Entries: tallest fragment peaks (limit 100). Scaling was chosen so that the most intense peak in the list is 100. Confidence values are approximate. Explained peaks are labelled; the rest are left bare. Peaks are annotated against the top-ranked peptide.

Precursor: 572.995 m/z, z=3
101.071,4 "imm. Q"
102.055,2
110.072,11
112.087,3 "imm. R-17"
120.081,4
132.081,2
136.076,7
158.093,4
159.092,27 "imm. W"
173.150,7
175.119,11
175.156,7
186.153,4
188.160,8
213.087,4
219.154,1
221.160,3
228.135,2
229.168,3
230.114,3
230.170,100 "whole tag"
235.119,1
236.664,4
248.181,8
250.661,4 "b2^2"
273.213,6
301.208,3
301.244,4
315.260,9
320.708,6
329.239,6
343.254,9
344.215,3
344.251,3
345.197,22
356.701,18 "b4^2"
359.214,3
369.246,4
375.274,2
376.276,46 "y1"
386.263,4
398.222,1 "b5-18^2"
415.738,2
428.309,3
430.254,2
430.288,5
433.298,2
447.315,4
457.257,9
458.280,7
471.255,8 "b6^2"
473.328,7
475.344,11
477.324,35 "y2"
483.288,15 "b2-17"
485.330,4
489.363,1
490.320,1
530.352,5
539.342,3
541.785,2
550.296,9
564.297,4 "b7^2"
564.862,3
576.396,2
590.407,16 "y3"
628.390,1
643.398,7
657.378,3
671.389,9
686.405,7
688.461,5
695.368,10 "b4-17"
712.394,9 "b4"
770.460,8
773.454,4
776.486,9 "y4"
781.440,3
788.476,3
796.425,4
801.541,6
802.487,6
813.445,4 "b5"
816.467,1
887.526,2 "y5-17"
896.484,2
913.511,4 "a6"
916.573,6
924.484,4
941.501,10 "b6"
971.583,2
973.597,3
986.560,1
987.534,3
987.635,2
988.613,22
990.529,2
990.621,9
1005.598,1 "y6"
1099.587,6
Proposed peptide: (tmt)-RNPDTQWITK(tmt) (99%)
Cleavages seen: 7 of 9 | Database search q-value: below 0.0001 | Taxon: Danio rerio | Measured neutral mass: 1715.963 Da

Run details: The sample analysed here came from Danio rerio. Recorded for this sample: material: testis; time: 21 days exposure. The proteins underwent trypsin digestion. Data were collected on Q Exactive.